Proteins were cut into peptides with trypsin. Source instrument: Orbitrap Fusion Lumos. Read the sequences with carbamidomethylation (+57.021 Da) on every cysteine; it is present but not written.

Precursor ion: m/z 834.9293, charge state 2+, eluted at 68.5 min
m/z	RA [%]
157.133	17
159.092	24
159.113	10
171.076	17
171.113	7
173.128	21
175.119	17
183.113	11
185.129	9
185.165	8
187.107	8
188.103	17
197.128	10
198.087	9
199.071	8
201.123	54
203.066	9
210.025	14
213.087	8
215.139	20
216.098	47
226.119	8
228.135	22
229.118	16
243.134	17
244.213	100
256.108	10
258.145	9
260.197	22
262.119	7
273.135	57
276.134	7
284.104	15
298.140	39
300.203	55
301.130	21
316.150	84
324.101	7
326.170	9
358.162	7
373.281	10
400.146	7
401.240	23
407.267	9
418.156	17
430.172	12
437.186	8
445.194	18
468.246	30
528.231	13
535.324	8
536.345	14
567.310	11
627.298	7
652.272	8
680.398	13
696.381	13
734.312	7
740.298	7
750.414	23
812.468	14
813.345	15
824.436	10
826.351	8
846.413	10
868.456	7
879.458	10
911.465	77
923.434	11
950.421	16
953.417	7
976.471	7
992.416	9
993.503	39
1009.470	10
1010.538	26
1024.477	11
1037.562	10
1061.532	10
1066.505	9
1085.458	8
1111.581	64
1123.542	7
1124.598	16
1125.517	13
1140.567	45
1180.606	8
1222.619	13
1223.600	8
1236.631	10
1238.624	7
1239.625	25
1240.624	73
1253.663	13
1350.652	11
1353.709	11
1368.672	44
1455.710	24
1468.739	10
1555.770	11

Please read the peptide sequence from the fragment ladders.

The neutral mass is 1667.844 Da for the 2+ precursor at m/z 834.9293.

y series, read from the C-terminus, beginning at water plus a proton (19.018):
y2 260.197: +241.179 = a gap, perhaps K + L/I
y3 373.281: +113.084 = L/I
y4 536.345: +163.064 = Y
y5 696.381: +160.036 = C(+57.02)
y6 824.436: +128.055 = Q
y7 911.465: +87.029 = S
y8 1010.538: +99.073 = V
y9 1111.581: +101.043 = T
y10 1240.624: +129.043 = E
y11 1353.709: +113.085 = L/I
y12 1468.739: +115.030 = D
y13 1555.770: +87.031 = S
From the last y ion to the intact peptide (MH+): 113.08 = L/I

The b series goes from the N-terminus, and its starting value is a proton (1.007):
b2 201.123: +200.116 = a gap, perhaps L/I + S, or T + V
b3 316.150: +115.027 = D

From these steps alone: LSDLETVSQCYL<241.179>. L stands for leucine or isoleucine, which have the same mass.

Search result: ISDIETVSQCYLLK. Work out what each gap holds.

The gap of 241.179 is LK, calculated 241.179.
Calculated mass 1667.844 Da; observed 1667.844 Da.

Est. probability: 99%
Interpreted peaks: [(173.128, "a2"), (183.113, "b2-H2O"), (201.123, "b2"), (260.197, "y2"), (298.140, "b3-H2O"), (316.150, "b3"), (358.162, "int. DIE"), (373.281, "y3"), (437.186, "int. CYL"), (445.194, "int. SDIE"), (536.345, "y4"), (696.381, "y5"), (824.436, "y6"), (911.465, "y7"), (993.503, "y8-NH3"), (1010.538, "y8"), (1111.581, "y9"), (1222.619, "y10-H2O"), (1223.600, "y10-NH3"), (1240.624, "y10"), (1353.709, "y11"), (1468.739, "y12"), (1555.770, "y13")]
Likely also present: NTSDLFNESQQFIK, charge 2, m/z 835.90; its peaks: b2 216.098, y3 407.267, b4 418.156, y4 535.324, y6 750.414, y7 879.458, y9 1140.567, y11 1368.672, y12 1455.710